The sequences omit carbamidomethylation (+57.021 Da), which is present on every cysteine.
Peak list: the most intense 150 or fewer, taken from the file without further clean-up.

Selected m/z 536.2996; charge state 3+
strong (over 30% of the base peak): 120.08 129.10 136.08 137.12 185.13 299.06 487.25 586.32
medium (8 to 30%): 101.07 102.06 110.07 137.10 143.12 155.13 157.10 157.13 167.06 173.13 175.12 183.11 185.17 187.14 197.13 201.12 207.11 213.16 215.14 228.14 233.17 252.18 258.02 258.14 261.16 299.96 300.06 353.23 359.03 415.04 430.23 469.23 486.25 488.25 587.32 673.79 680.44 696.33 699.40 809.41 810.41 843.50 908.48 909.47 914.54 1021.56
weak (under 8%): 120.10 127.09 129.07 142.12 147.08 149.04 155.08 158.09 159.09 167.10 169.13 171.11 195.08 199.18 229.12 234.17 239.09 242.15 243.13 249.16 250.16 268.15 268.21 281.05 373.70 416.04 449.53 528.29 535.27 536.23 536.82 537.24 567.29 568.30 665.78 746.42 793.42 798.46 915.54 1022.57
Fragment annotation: 185.13 y1 +R(+10.01); 430.23 y4 +GST; 487.25 y5 +G; 586.32 y6 +V; 699.40 y7 +L; 798.46 y8 +V; 567.29 b5; 696.33 b6 +E; 809.41 b7 +I; 908.48 b8 +V; 1021.56 b9 +L; 469.23 y5-H2O; 568.30 y6-H2O; 102.06 Imm-E; 488.25 y5+i; 810.41 b7+i; 1022.57 b9+i
Top hit: K(+8.01)SDIDEIVLVGGSTR(+10.01)
Confidence in the match: very high
Close rivals: none found
Mods: a heavy SILAC label on K1 and a heavy SILAC label on R15 | Calculated monoisotopic mass: 1605.8693 Da | Precursor mass error: +4.8 ppm | Share of listed intensity explained: 27% | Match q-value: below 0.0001

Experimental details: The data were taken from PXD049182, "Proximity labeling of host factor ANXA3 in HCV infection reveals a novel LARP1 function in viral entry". The sample: organism: Homo sapiens; hepatitis C virus; strain: Huh7.5; material: cell lysate streptavidin pull-down; extract: biotinylated proteins, streptavidin enrichment, in-gel trypsin digest. The peptides result from digestion with trypsin. Fragmentation: HCD; instrument: Q Exactive.